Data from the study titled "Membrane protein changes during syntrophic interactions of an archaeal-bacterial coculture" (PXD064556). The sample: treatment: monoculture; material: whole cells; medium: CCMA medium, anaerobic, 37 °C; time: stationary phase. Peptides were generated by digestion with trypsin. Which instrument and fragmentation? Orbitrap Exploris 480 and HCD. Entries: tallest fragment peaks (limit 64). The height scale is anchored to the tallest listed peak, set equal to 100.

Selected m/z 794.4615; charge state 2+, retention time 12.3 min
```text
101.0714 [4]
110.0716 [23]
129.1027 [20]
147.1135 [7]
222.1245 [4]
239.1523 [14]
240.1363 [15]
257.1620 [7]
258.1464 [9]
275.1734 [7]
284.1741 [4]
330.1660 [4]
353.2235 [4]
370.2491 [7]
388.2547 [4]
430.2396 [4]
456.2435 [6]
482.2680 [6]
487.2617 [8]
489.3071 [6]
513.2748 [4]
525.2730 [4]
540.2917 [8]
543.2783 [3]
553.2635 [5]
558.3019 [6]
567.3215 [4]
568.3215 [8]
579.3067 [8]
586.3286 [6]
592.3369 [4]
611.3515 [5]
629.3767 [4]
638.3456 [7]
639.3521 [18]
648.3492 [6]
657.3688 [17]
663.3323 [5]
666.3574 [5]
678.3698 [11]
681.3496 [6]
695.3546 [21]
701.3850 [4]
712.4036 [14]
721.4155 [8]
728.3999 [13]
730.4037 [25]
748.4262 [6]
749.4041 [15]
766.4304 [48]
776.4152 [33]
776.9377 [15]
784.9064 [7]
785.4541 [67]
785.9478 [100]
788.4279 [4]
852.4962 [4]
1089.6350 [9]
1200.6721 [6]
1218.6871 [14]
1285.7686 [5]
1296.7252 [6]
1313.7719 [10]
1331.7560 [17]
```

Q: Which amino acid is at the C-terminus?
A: Lysine (K).

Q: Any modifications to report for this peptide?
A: The answer is no.

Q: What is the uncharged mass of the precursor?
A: 1586.908 Da, i.e. (m/z − 1.00728) × 2.

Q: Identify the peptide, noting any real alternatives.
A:
- QKIETIRTETLQK (99%)

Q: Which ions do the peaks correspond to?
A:
  785.9478 p-NH3++
  785.4541 p-H2O++
  129.1027 y1-H2O+
  1331.7560 y11+
  657.3688 b11++
  240.1363 b2-NH3+
  712.4036 b12-H2O++
  239.1523 b2-H2O+
  1218.6871 y10+
  1313.7719 b11+
  1089.6350 y9+
  258.1464 y2-NH3+
  721.4155 b12++
  147.1135 y1+
  275.1734 y2+
  370.2491 b3+
  257.1620 b2+
  489.3071 y4+
  1296.7252 b11-NH3+
  482.2680 b4-NH3+
  1200.6721 b10+
  852.4962 b7-NH3+
  388.2547 y3+
  101.0714 a1+
  701.3850 y6-H2O+
  353.2235 b3-NH3+

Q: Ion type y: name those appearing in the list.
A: y1, y2, y3, y4, y9, y10 and y11.

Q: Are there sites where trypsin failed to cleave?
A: 2 found, after K2 and R7.

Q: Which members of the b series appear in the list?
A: b2, b3, b10, b11 and b12.

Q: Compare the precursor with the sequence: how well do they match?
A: The calculated m/z is 794.4569, so the error is +5.8 ppm.